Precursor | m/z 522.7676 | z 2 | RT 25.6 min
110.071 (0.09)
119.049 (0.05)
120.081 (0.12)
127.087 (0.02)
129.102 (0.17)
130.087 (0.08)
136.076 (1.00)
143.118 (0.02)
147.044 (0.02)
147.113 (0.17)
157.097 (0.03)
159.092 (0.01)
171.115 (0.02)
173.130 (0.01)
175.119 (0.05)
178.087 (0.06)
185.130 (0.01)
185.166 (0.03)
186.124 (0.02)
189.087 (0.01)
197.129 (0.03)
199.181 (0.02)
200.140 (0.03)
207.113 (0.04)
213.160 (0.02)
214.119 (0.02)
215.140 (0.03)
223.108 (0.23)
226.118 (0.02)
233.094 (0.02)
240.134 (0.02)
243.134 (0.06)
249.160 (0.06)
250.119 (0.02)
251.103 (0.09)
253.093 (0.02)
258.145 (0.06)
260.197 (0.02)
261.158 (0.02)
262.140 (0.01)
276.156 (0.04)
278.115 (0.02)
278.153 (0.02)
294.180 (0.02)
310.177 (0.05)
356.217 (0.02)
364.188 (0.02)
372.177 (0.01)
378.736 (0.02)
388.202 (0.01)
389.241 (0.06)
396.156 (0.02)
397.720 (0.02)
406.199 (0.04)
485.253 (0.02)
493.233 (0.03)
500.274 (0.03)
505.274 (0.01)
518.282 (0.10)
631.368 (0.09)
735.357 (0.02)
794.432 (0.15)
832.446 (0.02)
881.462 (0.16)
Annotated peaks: 129.102 = y1-18; 130.087 = y1-17; 136.076 = Imm-Y; 147.113 = y1; 215.140 = int(IE-28); 223.108 = a2; 233.094 = b2-18; 243.134 = int(IE); 251.103 = b2; 258.145 = y2-18; 276.156 = y2; 356.217 = int(IEL); 364.188 = int(SYI); 372.177 = int(ELE); 389.241 = y3; 396.156 = b3-18; 397.720 = y6^2; 406.199 = int(YIE); 493.233 = int(SYIE); 500.274 = y4-18; 518.282 = y4; 631.368 = y5; 794.432 = y6; 881.462 = y7
Top candidate: YSYIELEK
Posterior probability: 0.99
Alternative assignments: n/a
Elemental formula: C49H73N9O16 | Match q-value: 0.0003 | Precursor neutral mass: 1043.521 Da | Order not fixed by the main ion series: none

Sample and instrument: The sample: organism: Plasmodium falciparum; strain: NF54; extract: streptavidin pull-down of biotinylated proteins; method: nanoLC-MS/MS Orbitrap Exploris 480 DDA positive mode. Enzyme used for proteolysis: trypsin. Spectra were acquired by HCD fragmentation.